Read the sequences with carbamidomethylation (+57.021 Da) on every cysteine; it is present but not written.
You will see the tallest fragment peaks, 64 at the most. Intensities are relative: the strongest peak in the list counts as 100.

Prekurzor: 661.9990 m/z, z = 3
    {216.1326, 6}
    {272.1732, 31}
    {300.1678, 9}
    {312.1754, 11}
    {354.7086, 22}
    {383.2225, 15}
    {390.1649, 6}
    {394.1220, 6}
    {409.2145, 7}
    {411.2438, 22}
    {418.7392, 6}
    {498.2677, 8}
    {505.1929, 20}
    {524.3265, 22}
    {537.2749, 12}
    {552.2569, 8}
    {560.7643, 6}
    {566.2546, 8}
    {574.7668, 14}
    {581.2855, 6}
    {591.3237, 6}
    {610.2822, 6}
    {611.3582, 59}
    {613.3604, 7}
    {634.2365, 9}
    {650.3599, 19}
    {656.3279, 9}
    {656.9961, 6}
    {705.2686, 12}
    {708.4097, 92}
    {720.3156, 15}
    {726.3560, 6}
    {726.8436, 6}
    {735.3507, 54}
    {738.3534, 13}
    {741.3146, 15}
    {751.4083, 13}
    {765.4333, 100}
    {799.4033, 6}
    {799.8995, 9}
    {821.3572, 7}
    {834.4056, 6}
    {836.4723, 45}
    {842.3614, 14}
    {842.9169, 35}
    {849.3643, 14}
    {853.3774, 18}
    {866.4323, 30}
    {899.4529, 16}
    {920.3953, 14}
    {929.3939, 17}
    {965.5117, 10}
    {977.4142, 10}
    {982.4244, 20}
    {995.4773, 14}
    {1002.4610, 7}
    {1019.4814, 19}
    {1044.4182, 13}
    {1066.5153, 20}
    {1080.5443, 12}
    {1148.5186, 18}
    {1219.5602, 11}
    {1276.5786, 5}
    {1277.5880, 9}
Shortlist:
* WISKPEYDEAGPSIVHR (99%)
Mods: none | Theoretical neutral mass: 1982.9850 Da | Intensity explained: 69% | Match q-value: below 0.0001 | Precursor neutral mass: 1982.975 Da | Specificity: one end was not made by the enzyme
Ion assignments:
216.1326 → internal-SK
272.1732 → a2
300.1678 → b2
312.1754 → y2
354.7086 → y6^2+
383.2225 → y7^2+
390.1649 → internal-PEY
411.2438 → y3
418.7392 → y8^2+
498.2677 → b4-NH3
505.1929 → internal-PEYD
524.3265 → y4
566.2546 → b9-NH3^2+
574.7668 → b9^2+
610.2822 → b10^2+
611.3582 → y5
634.2365 → internal-PEYDE
656.3279 → parent-NH3^3+
705.2686 → internal-PEYDEA
708.4097 → y6
726.3560 → y13-H2O^2+
726.8436 → y13-NH3^2+
735.3507 → y13^2+
765.4333 → y7
799.4033 → y14^2+
799.8995 → y14^2+ isotope
834.4056 → y15-NH3^2+
836.4723 → y8
842.9169 → y15^2+
899.4529 → y16^2+
965.5117 → y9
1002.4610 → b8-NH3
1019.4814 → b8
1080.5443 → y10
1148.5186 → b9
1219.5602 → b10
1276.5786 → b11

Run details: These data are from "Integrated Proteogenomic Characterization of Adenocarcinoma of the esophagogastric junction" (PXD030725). The sample analysed here came from Homo sapiens. The digestion used trypsin. Acquisition was done on autoflex.